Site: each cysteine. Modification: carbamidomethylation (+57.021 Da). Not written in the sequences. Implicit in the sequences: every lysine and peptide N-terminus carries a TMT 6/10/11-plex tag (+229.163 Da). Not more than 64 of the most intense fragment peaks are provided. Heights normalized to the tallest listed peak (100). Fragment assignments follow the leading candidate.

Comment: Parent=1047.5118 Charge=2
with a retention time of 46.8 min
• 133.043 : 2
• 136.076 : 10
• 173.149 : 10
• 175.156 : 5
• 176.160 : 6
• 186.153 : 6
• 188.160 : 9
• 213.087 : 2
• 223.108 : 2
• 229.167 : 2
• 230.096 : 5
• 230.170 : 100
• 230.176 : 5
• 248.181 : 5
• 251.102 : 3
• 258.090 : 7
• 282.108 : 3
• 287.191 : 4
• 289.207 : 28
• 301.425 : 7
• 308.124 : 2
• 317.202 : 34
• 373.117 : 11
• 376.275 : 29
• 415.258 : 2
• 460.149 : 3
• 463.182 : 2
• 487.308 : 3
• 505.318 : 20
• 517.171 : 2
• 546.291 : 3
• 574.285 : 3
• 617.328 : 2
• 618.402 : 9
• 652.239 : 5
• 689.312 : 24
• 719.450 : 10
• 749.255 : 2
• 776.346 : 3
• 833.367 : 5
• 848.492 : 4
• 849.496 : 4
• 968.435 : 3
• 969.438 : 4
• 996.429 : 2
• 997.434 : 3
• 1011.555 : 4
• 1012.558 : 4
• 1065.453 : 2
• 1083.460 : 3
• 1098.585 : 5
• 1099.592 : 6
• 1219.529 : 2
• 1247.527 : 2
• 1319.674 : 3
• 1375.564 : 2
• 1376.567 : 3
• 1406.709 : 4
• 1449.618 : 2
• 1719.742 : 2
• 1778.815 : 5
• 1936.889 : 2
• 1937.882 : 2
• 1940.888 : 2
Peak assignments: 376.275 (y(1)+ +K) | 505.318 (y(2)+ +E) | 618.402 (y(3)+ +I) | 719.450 (y(4)+ +T) | 848.492 (y(5)+ +E) | 1011.555 (y(6)+ +Y) | 1098.585 (y(7)+ +S) | 317.202 (b(1)+ +S) | 574.285 (b(3)+ +PC) | 689.312 (b(4)+ +D) | 776.346 (b(5)+ +S) | 833.367 (b(6)+ +G) | 996.429 (b(7)+ +Y) | 1083.460 (b(8)+ +S) | 1375.564 (b(10)+ +YE) | 487.308 (y(2)-H2O+) | 1065.453 (b(8)-H2O+) | 289.207 (a(1)+) | 546.291 (a(3)+) | 968.435 (a(7)+) | 223.108 (YS-CO internal) | 230.096 (PC-CO internal) | 251.102 (YS internal) | 258.090 (PC internal) | 308.124 (SGY internal) | 373.117 (PCD internal) | 460.149 (PCDS internal) | 517.171 (PCDSG internal) | 133.043 (C(cam) immonium) | 136.076 (Y immonium) | 230.170 (tag ion) | 849.496 (y(5)+ isotope) | 969.438 (a(7)+ isotope) | 1012.558 (y(6)+ isotope) | 1099.592 (y(7)+ isotope) | 1376.567 (b(10)+ isotope)
First choice: SPCDSGYSYETIEK - near certain, 99%
Molecular formula: C85[13C]8H142N18[15N]2O32S
Theoretical neutral mass: 2093.0029 Da
Protein: Microtubule-associated protein 1B (Map1b, P14873)
Protein positions: 1911-1924
Species: Mus musculus

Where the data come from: Sample from Mus musculus. Sample details: run type: fraction series; material: hippocampus; time: 12 months of age; extract: RIPA-insoluble fraction (8 M urea, 2% SDS); tmt mix: wild type and N40K transgenic; fraction: 30. Digestion protease: trypsin. Which instrument and fragmentation? Q Exactive HF and HCD.